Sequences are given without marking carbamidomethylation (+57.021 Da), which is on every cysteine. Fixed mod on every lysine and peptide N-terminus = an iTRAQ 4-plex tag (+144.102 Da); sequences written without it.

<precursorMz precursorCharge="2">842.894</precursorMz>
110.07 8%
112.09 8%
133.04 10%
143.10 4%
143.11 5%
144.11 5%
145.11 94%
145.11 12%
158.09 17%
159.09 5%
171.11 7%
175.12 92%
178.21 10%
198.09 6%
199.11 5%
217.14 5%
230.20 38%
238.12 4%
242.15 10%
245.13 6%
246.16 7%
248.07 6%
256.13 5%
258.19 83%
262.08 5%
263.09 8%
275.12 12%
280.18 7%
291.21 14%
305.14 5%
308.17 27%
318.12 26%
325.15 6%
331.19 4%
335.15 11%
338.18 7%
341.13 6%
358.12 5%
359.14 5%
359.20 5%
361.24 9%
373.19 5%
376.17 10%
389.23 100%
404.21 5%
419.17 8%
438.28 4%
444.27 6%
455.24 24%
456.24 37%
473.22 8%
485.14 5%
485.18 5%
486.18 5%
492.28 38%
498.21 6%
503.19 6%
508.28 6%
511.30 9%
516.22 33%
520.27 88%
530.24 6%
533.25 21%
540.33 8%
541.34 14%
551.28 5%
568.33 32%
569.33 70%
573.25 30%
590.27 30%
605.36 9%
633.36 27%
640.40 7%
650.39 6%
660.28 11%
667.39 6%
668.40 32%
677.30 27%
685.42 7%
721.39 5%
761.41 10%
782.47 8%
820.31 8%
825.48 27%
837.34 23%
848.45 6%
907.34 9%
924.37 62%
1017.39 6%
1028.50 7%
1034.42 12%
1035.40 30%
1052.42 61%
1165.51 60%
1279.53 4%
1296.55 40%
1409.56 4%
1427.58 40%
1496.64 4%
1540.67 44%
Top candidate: LMMLQSCSGPTCR, 99%
Mods: only the fixed ones
Molecular formula: C64[13C]3H117N20[15N]O21S4
Monoisotopic mass: 1683.7687 Da
Intensity explained: 69%
Cleavages seen: 11 of 12
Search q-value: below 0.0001
Protein: N-acetylglucosamine-6-sulfatase (Gns, Q8BFR4)
Organism: Mus musculus
Measured neutral mass: 1683.773 Da
Stretches of unproven order: P10-T11
Peaks accounted for: 112.09 imm R-NH3 | 133.04 imm C(cam) | 145.11 cleaved tag | 158.09 y1-NH3 | 171.11 internal-PT-CO | 175.12 y1 | 199.11 internal-PT | 217.14 internal-ML-CO | 230.20 a1 | 238.12 internal-GPT-H2O | 242.15 internal-LQ | 245.13 internal-ML | 248.07 internal-SC | 256.13 internal-GPT | 258.19 b1 | 262.08 internal-TC | 263.09 internal-MM | 318.12 y2-NH3 | 335.15 y2 | 341.13 internal-PTC-H2O | 359.14 internal-PTC | 361.24 a2 | 373.19 internal-MLQ | 376.17 internal-MML | 389.23 b2 | 419.17 y7++ | 492.28 a3 | 516.22 y4-NH3 | 520.27 b3 | 533.25 y4 | 573.25 y5-NH3 | 590.27 y5 | 605.36 a4 | 633.36 b4 | 660.28 y6-NH3 | 677.30 y6 | 761.41 b5 | 820.31 y7-NH3 | 837.34 y7 | 848.45 b6 | 907.34 y8-NH3 | 924.37 y8 | 1034.42 y9-H2O | 1035.40 y9-NH3 | 1052.42 y9 | 1165.51 y10 | 1279.53 y11-NH3 | 1296.55 y11 | 1427.58 y12

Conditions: Sample source (organism): Mus musculus. Conditions of this sample: material: sperm; itraq mix: Cmtm4 knockout and wild type. Digested with trypsin. Spectra were acquired on Q Exactive.